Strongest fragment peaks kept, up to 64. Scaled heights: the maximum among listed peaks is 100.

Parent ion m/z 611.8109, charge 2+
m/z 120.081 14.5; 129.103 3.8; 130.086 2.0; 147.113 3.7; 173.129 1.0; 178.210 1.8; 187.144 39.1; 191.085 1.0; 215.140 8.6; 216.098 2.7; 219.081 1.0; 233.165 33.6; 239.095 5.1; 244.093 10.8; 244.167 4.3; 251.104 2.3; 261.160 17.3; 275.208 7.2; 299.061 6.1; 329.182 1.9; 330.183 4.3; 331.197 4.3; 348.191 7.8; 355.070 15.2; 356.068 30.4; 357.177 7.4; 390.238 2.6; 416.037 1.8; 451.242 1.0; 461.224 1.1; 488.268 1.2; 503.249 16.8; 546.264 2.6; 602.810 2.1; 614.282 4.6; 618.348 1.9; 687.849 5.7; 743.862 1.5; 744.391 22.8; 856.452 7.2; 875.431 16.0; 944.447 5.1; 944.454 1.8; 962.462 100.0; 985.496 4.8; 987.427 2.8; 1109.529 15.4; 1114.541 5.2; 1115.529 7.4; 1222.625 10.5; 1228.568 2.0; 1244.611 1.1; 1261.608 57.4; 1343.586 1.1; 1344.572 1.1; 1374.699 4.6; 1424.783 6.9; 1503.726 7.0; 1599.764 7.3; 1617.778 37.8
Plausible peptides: {"LFSMLQGDSPK": 0.99}
Mods: none
Theoretical neutral mass: 1221.6064 Da
Intensity explained: 47%
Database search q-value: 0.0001
Residues the ladder does not order: L5-Q6, G7-D8
Ions assigned: 962.46 is y9 | 233.17 is a2 | 744.39 is y7 | 261.16 is b2 | 503.25 is y5 | 875.43 is y8 | 1109.53 is y10 | 120.08 is imm F | 348.19 is b3 | 944.45 is y9-H2O | 614.28 is y6-NH3 | 244.17 is y2 | 331.20 is y3 | 330.18 is b3-H2O | 129.10 is y1-H2O | 147.11 is y1 | 546.26 is y10-H2O++ | 602.81 is precursor-H2O++ | 130.09 is y1-NH3 | 461.22 is b4-H2O | 191.09 is SM-CO internal | 219.08 is SM internal

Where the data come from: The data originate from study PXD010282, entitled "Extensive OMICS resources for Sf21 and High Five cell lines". Species in the dataset: Spodoptera frugiperda and Trichoplusia ni. Sample conditions: strain: High Five; material: cells; extract: tryptic peptides, high pH reversed-phase prefractionated; method: MaxQuant Andromeda peak list, HCD FTMS. The proteins had been digested by trypsin. The peak lists were processed by MaxQuant, which moves fragments of known charge to their 1+ m/z.